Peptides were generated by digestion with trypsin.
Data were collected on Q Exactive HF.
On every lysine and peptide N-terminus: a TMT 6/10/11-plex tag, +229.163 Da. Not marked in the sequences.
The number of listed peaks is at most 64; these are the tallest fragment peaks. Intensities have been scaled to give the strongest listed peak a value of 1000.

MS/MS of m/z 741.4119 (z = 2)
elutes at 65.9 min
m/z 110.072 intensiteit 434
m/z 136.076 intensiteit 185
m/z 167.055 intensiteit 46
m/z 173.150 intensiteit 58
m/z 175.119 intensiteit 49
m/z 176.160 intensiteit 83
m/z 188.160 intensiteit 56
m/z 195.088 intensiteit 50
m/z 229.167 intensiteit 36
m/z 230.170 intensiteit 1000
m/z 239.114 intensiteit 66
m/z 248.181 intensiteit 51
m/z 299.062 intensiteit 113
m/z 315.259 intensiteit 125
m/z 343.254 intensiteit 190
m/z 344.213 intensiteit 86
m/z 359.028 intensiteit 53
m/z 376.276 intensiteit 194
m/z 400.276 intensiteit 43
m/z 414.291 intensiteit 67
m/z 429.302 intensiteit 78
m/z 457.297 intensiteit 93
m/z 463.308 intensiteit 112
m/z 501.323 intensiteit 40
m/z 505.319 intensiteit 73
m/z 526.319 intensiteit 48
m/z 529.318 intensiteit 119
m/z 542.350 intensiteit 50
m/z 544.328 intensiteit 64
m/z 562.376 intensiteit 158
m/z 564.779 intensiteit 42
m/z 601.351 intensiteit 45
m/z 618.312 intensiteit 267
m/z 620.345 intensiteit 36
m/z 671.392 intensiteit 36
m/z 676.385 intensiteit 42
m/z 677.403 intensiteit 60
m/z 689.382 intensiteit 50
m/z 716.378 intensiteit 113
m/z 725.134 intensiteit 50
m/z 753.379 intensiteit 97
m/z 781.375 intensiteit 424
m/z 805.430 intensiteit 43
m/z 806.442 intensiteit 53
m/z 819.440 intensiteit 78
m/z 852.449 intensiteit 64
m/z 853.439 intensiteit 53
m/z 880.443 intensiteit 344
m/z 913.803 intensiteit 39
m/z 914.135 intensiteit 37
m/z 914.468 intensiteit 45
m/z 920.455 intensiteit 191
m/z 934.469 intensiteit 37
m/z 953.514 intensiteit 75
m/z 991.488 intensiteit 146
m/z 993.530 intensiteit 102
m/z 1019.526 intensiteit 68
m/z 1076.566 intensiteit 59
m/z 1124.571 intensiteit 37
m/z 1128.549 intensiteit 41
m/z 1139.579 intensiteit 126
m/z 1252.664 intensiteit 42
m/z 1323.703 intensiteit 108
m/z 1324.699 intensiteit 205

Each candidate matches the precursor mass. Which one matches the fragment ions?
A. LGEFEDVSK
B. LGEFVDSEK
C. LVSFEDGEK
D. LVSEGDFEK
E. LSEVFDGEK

The answer is A, LGEFEDVSK. Count of matched b and y ions: 14 for A, 9 for B, 5 for C, 5 for D and 4 for E.

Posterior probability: 99%
Explained peaks:
230.17,whole tag
315.26,a1
343.25,b1
376.28,y1
400.28,b2
463.31,y2
501.32,a3
529.32,b3
562.38,y3
676.39,b4
677.40,y4
805.43,b5
806.44,y5
920.46,b6
953.51,y6
1019.53,b7
1139.58,y8